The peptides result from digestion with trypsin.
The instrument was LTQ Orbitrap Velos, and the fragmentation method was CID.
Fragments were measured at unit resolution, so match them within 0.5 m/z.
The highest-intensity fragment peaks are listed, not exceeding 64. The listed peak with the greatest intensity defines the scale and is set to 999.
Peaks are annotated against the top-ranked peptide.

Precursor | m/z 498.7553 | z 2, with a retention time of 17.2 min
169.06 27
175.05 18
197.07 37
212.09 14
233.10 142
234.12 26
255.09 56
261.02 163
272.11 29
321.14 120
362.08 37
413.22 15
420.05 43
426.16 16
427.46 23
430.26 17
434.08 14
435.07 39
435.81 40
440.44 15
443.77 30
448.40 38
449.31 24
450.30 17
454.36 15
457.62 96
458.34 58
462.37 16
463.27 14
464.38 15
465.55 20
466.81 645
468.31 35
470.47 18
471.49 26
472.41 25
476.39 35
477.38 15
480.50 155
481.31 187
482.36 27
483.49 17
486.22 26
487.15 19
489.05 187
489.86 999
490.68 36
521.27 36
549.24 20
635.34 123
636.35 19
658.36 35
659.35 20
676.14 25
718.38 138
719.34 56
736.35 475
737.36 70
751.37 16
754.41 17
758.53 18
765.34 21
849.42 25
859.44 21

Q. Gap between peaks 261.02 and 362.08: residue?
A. Observed 101.06, residue mass 101.05, matched to threonine (T).

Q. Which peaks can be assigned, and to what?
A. 234.12 [y(2) +SK], 321.14 [y(3) +S], 521.27 [y(5) +TV], 635.34 [y(6) +N], 736.35 [y(7) +T], 849.42 [y(8) +L], 261.02 [b(2) +M[Oxidation]L], 362.08 [b(3) +T], 718.38 [y(7)-H2O], 658.36 [b(6)-H2O], 233.10 [a(2)], 489.86 [parent-H2O²⁺], 636.35 [y(6)+i], 737.36 [y(7)+i]

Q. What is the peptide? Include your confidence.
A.
  M[Oxidation]LTNTVSSK, 99%